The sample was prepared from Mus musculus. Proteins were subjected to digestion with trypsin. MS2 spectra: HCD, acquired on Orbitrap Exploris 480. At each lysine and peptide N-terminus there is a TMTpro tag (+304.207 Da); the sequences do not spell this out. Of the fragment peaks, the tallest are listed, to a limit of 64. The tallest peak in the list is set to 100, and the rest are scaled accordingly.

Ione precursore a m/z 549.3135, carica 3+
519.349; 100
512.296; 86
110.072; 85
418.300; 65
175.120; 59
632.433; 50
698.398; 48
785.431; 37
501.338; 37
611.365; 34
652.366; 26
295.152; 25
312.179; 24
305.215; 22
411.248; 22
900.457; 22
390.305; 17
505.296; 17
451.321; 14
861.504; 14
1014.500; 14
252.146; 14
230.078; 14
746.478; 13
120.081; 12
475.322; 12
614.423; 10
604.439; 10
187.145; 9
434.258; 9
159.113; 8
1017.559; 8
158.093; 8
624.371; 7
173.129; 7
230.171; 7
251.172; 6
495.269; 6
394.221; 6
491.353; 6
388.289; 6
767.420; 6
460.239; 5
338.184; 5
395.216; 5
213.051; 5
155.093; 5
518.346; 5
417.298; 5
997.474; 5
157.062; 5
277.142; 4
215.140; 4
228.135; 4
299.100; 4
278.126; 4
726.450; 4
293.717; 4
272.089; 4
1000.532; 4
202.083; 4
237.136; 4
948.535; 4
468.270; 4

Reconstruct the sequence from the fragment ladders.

The precursor m/z of 549.3135 at charge 3+ translates to a neutral mass of 1644.919 Da.

y series, read from the C-terminus, beginning at water plus a proton (19.018):
y1 175.120: +156.102 = R
y2 312.179: +137.059 = H
y3 411.248: +99.069 = V
y4 512.296: +101.048 = T
y5 611.365: +99.069 = V
y6 698.398: +87.033 = S
y7 785.431: +87.033 = S
y8 900.457: +115.026 = D
y9 1014.500: +114.043 = N
Remaining mass between the last y ion and MH+: 631.43 = a stretch that the mass alone does not identify

The b series is read from the N-terminus and starts from a proton (1.007):
b1 418.300: +417.293 = L/I with the terminal +304.21
b2 519.349: +101.049 = T
b3 632.433: +113.084 = L/I
b4 746.478: +114.045 = N
b5 861.504: +115.026 = D
b6 948.535: +87.031 = S

Match: LTLNDSSVTVHR, calculated mass 1644.912 Da. Telling L from I takes more than these masses.

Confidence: near certain, 99%
Interpreted peaks:
175.12,y1+ +R
312.18,y2+ +H
411.25,y3+ +V
512.30,y4+ +T
611.37,y5+ +V
698.40,y6+ +S
785.43,y7+ +S
900.46,y8+ +D
1014.50,y9+ +N
418.30,b1+ +L
519.35,b2+ +T
632.43,b3+ +L
746.48,b4+ +N
861.50,b5+ +D
948.54,b6+ +S
158.09,y1-NH3+
295.15,y2-NH3+
394.22,y3-NH3+
495.27,y4-NH3+
767.42,y7-H2O+
997.47,y9-NH3+
501.34,b2-H2O+
614.42,b3-H2O+
1017.56,b7-H2O+
390.31,a1+
491.35,a2+
604.44,a3+
187.15,int TL-CO
202.08,int ND-CO
215.14,int TL
228.14,int LN
230.08,int ND
237.14,int VH
338.18,int TVH
110.07,immonium H
305.22,tag ion